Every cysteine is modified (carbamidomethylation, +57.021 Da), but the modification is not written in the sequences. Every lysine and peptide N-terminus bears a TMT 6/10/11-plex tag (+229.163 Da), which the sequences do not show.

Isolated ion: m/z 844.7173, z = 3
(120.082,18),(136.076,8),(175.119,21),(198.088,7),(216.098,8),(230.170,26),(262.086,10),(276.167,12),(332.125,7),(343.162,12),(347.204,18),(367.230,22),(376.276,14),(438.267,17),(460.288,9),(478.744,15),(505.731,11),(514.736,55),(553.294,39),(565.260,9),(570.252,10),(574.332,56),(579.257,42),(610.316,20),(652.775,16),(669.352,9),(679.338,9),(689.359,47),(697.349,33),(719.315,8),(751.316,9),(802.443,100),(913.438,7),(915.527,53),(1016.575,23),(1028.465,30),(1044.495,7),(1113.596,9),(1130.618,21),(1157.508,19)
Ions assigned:
* 120.082 = immonium F
* 175.119 = y1
* 198.088 = int(NT-H2O)
* 216.098 = int(NT)
* 230.170 = intact tag
* 262.086 = int(M[Oxidation]N)
* 276.167 = y2
* 343.162 = int(LDN)
* 347.204 = y3
* 367.230 = b1
* 438.267 = b2
* 460.288 = y4
* 514.736 = b8-H3PO4++
* 553.294 = b3
* 574.332 = y5
* 579.257 = b9-H3PO4++
* 610.316 = b4
* 652.775 = b10-H3PO4++
* 669.352 = a5
* 679.338 = b5-H2O
* 689.359 = y6
* 697.349 = b5
* 802.443 = y7
* 913.438 = b7-H3PO4
* 915.527 = y8
* 1016.575 = y9
* 1028.465 = b8-H3PO4
* 1113.596 = y10-NH3
* 1130.618 = y10
* 1157.508 = b9-H3PO4
Top hit: HADGSFS[Phospho]DEM[Oxidation]NTILDNLATR
Confidence: 95%
Mods: phosphorylation on S7 and oxidation on M10; Formula: C99[13C]4H164N28[15N]O41PS; Theoretical neutral mass: 2531.1202 Da; Precursor mass error: +3.9 ppm; Explained intensity: 88%; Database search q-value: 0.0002; Species: Rattus norvegicus

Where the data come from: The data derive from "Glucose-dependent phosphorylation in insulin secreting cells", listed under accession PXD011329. The sample originates from Rattus norvegicus. Sample details: strain: INS-1E; material: cell lysate; medium: Krebs-Ringer bicarbonate HEPES buffer; extract: TiO2 phosphopeptide-enriched; multiplexed conditions: high glucose 16.7 mM and low glucose 2.5 mM at 5, 30 and 60 min. Proteins were digested with trypsin. Instrument = LTQ Orbitrap Elite.